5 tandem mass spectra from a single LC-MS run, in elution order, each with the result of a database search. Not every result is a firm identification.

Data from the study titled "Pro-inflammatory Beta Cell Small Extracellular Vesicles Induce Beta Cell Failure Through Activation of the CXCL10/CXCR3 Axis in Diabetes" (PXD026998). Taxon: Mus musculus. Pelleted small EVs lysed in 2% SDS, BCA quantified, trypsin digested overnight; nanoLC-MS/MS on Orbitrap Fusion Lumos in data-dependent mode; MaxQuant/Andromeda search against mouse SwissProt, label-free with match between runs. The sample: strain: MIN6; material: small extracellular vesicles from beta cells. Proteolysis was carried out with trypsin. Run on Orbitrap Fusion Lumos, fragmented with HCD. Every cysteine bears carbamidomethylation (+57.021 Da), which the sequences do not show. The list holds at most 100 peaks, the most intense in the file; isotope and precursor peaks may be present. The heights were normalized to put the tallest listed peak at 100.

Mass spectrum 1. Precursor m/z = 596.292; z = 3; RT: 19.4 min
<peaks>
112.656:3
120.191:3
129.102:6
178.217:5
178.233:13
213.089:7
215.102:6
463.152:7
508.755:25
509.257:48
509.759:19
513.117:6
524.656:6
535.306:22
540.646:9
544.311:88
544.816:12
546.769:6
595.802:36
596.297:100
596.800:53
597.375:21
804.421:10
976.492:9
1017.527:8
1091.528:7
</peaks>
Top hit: no peptide assigned

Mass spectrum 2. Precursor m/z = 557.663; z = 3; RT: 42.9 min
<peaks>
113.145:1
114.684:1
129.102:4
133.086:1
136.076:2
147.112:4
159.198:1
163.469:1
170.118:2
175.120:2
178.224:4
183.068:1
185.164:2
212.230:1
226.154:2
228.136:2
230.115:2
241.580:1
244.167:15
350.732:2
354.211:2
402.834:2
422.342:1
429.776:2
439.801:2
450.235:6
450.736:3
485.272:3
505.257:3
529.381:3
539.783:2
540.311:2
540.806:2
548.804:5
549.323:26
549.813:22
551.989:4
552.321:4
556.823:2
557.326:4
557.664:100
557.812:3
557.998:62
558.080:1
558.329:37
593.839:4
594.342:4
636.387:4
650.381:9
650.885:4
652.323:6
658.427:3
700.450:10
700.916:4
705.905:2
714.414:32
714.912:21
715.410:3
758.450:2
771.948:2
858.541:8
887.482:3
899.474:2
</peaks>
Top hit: not identified

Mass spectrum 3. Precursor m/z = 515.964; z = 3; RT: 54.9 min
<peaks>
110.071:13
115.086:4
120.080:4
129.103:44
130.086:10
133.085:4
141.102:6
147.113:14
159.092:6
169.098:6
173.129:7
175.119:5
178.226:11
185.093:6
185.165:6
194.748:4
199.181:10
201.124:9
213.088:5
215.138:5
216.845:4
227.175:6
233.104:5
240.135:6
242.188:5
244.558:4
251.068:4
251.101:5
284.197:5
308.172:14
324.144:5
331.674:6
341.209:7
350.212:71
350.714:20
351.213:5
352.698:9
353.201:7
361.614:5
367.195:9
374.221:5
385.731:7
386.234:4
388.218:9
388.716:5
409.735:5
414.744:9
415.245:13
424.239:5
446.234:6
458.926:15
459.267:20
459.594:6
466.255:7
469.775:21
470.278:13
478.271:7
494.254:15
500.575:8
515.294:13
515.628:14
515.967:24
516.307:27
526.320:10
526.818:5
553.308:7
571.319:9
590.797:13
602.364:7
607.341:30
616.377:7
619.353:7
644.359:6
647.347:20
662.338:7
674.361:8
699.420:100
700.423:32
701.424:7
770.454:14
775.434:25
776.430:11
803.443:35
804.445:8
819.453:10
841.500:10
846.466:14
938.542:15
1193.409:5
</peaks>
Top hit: unidentified

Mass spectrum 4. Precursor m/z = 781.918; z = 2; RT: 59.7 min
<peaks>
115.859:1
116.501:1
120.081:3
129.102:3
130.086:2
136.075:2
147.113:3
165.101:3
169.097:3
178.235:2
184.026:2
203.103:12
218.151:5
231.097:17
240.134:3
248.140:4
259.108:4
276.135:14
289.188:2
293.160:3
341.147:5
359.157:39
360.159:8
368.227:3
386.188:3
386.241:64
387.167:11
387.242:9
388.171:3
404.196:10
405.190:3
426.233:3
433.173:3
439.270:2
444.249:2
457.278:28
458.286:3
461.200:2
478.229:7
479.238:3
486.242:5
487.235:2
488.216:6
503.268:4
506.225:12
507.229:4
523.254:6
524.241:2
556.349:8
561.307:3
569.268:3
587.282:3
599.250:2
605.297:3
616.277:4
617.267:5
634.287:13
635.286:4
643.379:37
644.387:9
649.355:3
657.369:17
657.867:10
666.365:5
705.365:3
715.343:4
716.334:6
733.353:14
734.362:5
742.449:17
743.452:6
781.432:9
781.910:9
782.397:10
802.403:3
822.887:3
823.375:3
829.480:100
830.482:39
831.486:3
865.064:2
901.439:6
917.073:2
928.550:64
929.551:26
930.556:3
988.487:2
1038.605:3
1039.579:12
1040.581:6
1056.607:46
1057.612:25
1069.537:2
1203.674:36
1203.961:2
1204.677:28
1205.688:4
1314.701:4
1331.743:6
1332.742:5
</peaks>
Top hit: no peptide assigned
Some peaks fit a peptide that may have been co-isolated: TEQFQVSVSVAPAAK, 2+, precursor 781.42. Ions: y1 147.113, y2 218.151, b2 231.097, y3 289.188, b3 359.157, y4 386.241, y5 457.278, b4 506.225, y6 556.349, b5 634.287, y7 643.379, b6 733.353, y8 742.449, y9 829.480, y10 928.550, y11 1056.607, y12 1203.674

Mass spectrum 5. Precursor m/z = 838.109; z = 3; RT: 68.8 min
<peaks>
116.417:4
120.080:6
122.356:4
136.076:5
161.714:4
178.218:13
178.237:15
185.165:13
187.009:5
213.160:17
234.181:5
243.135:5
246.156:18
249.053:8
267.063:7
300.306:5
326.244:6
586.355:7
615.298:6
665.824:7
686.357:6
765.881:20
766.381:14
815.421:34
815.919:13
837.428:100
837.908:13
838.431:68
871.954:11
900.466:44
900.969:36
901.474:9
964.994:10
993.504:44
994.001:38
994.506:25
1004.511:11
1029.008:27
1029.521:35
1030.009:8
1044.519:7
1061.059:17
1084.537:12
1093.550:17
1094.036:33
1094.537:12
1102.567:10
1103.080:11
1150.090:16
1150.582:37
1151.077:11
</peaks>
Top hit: none found